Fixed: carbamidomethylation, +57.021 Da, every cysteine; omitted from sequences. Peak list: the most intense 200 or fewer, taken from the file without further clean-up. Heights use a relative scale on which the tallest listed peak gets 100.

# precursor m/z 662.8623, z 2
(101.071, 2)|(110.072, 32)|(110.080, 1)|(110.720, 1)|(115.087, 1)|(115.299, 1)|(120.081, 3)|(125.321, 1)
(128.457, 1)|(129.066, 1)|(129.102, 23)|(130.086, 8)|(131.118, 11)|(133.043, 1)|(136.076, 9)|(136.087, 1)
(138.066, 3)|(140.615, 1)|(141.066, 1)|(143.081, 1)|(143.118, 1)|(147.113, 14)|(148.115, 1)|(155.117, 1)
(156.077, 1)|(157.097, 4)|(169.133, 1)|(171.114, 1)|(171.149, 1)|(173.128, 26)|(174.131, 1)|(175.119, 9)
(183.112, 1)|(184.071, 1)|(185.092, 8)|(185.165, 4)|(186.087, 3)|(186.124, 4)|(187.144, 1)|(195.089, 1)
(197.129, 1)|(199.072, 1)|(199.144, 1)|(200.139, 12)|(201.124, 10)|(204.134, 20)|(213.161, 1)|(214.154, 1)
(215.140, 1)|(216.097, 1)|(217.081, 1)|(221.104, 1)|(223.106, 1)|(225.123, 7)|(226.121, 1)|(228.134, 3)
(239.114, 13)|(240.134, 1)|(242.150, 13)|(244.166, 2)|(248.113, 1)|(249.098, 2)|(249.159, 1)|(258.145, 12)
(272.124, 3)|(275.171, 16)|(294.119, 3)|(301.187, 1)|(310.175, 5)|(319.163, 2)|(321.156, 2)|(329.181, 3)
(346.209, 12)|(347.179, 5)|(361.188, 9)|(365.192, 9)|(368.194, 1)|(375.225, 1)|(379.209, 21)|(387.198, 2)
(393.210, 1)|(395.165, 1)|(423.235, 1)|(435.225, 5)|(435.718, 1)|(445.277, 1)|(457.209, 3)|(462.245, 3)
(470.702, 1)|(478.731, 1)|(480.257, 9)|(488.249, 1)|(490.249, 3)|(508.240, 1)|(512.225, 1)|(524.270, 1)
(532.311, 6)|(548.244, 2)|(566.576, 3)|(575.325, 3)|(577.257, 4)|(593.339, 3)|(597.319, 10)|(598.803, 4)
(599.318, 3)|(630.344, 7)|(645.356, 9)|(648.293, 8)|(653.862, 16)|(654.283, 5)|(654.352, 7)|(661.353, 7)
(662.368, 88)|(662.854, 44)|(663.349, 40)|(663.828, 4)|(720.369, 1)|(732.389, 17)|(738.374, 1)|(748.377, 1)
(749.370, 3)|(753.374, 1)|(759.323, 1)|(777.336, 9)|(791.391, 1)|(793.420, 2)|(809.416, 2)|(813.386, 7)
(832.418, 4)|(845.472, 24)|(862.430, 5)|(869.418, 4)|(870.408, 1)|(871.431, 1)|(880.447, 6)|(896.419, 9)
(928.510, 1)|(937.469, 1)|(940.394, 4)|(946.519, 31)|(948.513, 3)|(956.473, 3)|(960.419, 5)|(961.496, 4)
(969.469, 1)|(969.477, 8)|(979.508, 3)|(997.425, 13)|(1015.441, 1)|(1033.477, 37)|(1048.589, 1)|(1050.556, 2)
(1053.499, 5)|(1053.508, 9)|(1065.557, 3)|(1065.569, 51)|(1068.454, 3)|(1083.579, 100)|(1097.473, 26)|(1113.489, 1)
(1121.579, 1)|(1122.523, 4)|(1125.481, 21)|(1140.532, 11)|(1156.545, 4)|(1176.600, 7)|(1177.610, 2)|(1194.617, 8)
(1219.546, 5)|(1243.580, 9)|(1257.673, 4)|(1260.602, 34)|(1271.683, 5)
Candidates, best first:
  LQHTLAESVAAGK, probability 0.99
PTMs: none
Explained intensity: 42%
Bonds covered: 10 of 12
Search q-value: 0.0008
Precursor neutral mass: 1323.710 Da
Peaks accounted for:
  101.071 imm Q
  110.072 imm H
  115.087 int(AA-28)
  129.066 int(AG)
  129.102 y1-18
  130.086 y1-17
  143.081 int(AA)
  143.118 int(VA-28)
  147.113 y1
  148.115 y1 iso1
  171.114 int(VA)
  186.124 y2-18
  187.144 int(TL-28)
  197.129 int(TL-18)
  199.072 int(ES-18)
  204.134 y2
  214.154 a2
  215.140 int(TL)
  217.081 int(ES)
  221.104 int(HT-18)
  225.123 b2-17
  239.114 int(HT)
  242.150 b2
  258.145 y3-17
  275.171 y3
  329.181 y4-17
  346.209 y4
  379.209 b3
  423.235 int(HTLA)
  445.277 y5
  462.245 b4-18
  480.257 b4
  532.311 y6
  575.325 b5-18
  593.339 b5
  597.319 y12-18^2
  653.862 precursor-18^2
  654.352 precursor-17^2
  732.389 y8
  793.420 b7
  845.472 y9
  880.447 b8
  928.510 y10-18
  946.519 y10
  1050.556 b10
  1065.569 y11-18
  1083.579 y11
  1194.617 y12-17

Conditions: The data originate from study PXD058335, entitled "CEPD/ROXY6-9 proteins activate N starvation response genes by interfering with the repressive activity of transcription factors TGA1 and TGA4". The sample was prepared from Arabidopsis thaliana. Conditions of this sample: strain: Col-0; material: root; treatment: biotin 150 µM, 1 h; extract: streptavidin pull-down of biotinylated proteins. The protease used was trypsin. Measurements were performed with Q Exactive HF as the instrument. Peaks come from MaxQuant's processed lists, in which most multiply charged fragments are given as 1+.